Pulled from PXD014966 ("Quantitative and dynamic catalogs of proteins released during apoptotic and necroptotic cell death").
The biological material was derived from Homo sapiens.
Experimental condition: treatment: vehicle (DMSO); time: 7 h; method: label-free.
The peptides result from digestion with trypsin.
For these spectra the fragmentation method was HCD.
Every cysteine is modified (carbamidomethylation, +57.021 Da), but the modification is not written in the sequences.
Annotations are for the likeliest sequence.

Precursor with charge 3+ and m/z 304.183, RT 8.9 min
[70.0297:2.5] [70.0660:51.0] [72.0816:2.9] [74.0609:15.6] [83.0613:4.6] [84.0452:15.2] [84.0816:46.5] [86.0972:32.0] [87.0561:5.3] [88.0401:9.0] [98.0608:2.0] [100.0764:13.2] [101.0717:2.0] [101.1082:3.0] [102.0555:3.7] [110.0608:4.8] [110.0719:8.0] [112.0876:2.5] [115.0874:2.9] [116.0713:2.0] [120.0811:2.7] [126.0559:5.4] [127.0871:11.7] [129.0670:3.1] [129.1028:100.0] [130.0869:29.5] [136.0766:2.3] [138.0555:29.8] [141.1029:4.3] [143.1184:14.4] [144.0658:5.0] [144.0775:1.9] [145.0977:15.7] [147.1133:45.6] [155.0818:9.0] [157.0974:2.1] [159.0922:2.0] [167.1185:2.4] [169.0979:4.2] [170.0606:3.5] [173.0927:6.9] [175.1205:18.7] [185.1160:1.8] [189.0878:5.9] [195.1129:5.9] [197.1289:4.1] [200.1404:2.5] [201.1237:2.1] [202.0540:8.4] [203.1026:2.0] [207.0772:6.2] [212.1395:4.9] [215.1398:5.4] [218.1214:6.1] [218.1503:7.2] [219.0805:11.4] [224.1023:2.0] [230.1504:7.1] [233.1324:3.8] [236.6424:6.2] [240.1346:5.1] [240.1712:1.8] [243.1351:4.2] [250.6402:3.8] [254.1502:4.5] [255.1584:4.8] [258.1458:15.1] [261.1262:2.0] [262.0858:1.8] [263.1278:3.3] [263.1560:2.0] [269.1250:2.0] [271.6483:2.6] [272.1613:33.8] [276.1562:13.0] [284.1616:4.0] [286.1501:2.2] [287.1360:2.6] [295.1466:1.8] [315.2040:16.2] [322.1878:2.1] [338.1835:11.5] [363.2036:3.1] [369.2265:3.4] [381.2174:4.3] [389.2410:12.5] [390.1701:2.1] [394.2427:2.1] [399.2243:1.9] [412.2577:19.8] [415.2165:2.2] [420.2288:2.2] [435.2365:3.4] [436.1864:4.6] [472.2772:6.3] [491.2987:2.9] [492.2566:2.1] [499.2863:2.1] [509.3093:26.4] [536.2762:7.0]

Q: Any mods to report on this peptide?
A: Negative.

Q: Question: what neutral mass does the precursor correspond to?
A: Using (m/z − 1.00728) × 3, the mass is 909.527 Da.

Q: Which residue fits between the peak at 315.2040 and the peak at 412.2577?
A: It works out to 97.0537, which fits proline (P) (residue mass 97.0528).

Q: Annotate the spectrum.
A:
147.1133: y1
74.0609: y1²⁺
218.1503: y2
315.2040: y3
412.2577: y4
509.3093: y5
255.1584: y5²⁺
173.0927: b2
499.2863: b5
129.1028: y1-H2O
130.0869: y1-NH3
200.1404: y2-H2O
201.1237: y2-NH3
155.0818: b2-H2O
145.0977: a2
363.2036: int(PPPA)
70.0660: immonium P
84.0816: immonium K-NH3
101.1082: immonium K

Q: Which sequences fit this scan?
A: ATTKPPPAK - 99%